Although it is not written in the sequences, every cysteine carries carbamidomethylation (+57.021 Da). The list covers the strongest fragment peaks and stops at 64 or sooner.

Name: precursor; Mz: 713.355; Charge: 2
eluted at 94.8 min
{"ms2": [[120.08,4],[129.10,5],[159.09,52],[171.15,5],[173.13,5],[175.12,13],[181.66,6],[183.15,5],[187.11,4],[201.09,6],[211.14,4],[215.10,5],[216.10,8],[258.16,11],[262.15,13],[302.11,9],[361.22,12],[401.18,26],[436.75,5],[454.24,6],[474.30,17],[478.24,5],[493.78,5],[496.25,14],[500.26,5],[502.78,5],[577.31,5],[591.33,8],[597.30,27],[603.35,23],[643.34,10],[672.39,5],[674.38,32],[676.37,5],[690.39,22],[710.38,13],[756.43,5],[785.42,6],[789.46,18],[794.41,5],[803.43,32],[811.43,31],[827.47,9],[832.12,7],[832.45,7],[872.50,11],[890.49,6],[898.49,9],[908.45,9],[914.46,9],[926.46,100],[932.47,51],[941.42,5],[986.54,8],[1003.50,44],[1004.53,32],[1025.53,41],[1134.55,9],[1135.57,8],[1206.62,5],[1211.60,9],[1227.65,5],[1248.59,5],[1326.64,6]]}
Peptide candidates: {"VDWVDTITGTYR": "99%"}
Chemical formula: C64H96N16O21
Calculated monoisotopic mass: 1424.6936 Da
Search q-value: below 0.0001
Precursor neutral mass: 1424.695 Da
Order taken from the database: G9-Y11
Assignments: immonium W (159.09) | y1 (175.12) | a2 (187.11) | b2 (215.10) | internal-DW (302.11) | b3 (401.18) | y4-18 (478.24) | y4 (496.25) | b4 (500.26) | y5 (597.30) | y6 (710.38) | y7-17 (794.41) | y7 (811.43) | y8-18 (908.45) | y8 (926.46) | y9 (1025.53) | y10 (1211.60) | y11 (1326.64)
Looks chimeric with: LPHTAAVVTNMAEEAELVSR [z=3] - b2 (211.14) | y2 (262.15) | y3 (361.22) | y4 (474.30) | b6 (591.33) | y5 (603.35) | y6 (674.38) | b7 (690.39) | b8 (789.46) | y7 (803.43) | y8 (932.47) | y9 (1003.50) | y10 (1134.55) | y11 (1248.59)

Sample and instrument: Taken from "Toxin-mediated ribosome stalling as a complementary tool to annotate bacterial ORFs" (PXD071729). The sample under study is from Mycobacterium tuberculosis H37Rv. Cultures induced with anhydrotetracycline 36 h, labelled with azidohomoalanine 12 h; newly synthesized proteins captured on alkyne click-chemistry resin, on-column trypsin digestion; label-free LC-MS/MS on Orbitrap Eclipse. enzyme=trypsin. MS instrument: Orbitrap Eclipse.